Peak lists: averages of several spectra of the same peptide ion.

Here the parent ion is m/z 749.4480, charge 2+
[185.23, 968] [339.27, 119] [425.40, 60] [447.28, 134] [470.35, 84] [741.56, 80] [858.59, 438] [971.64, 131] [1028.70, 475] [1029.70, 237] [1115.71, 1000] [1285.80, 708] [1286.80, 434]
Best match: VLGLSGLTVIVSPDK (90%)
Chemical formula: C68H120N16O21 | Share of listed intensity explained: 94% | Backbone bonds with an ion: 6 of 14 | Residues the ladder does not order: V1-L2, G3-L4, V9-K15
Assignments: 858.59 is y8, 971.64 is y9, 1028.70 is y10, 1115.71 is y11, 1285.80 is y13, 470.35 is b5, 741.56 is b8, 185.23 is a2, 1029.70 is y10 13C, 1286.80 is y13 13C

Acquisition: Source organism: Zea mays. Precursors were fragmented using HCD. Fragments were measured at unit resolution, so match them within 0.5 m/z.